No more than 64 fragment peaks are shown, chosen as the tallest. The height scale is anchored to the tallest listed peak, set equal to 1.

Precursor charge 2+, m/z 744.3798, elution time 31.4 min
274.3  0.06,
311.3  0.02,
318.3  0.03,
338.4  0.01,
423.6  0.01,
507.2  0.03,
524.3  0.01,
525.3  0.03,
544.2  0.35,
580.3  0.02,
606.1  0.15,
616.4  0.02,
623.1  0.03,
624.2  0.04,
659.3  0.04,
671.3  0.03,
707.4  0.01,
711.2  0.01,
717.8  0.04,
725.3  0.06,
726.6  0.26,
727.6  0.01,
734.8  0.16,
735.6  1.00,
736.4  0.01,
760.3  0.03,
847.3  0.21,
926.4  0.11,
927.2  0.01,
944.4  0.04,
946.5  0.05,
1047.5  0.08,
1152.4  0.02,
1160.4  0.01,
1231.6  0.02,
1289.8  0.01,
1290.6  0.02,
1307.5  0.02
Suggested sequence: QQALTVSTDPEHR[+6.0201]
P(correct): 99%
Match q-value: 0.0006 | Order taken from the database: A3-L4, P10-E11, H12-R13
Assigned peaks:
mz,ion
311.3,b3-NH3
318.3,y2
525.3,b5-NH3
544.2,y4
624.2,b6-NH3
659.3,y5
671.3,y12-H2O++
735.6,precursor-H2O++
760.3,y6
847.3,y7
926.4,b9-H2O
944.4,b9
946.5,y8
1047.5,y9
1231.6,y11

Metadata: The biological material was derived from Mus musculus. Recorded for this sample: strain: TtT/GF; material: cultured cells; silac mix: vehicle (light) and TGFβ (heavy); fraction: fraction 9. Proteins were cut into peptides with trypsin. Instrument = LTQ Orbitrap. Fragment tolerance: 0.5 m/z.